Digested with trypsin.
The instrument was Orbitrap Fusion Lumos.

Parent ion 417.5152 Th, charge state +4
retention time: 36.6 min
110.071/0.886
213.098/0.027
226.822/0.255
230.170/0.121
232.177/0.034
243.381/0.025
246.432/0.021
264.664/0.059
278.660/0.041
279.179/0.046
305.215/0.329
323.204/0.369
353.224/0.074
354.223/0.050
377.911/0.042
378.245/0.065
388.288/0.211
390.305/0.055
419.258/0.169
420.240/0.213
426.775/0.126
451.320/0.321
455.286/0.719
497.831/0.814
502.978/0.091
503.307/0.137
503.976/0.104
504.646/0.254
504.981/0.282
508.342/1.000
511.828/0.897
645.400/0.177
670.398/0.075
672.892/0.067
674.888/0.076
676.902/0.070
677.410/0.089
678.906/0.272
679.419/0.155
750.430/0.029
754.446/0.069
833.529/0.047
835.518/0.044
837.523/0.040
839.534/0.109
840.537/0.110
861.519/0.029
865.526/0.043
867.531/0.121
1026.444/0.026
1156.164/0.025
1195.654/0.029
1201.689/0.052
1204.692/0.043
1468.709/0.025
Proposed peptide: (tmtpro)-DK(tmtpro)GLHGK(tmtpro)
Confidence in the match: very strong
Modifications: a TMTpro tag on the N-terminus, a TMTpro tag on K2 and a TMTpro tag on K7
Molecular formula: C56[13C]21H130N14[15N]6O19
Calculated monoisotopic mass: 1666.0348 Da
Intensity explained: 53%
Measured neutral mass: 1666.032 Da
Residues the ladder does not order: none
Peak labels:
110.071	Imm-H
305.215	cleaved tag
323.204	y3²⁺
420.240	b1
426.775	b2²⁺
451.320	y1
455.286	b3²⁺
508.342	y2
511.828	b4²⁺
645.400	y3
835.518	b2-NH3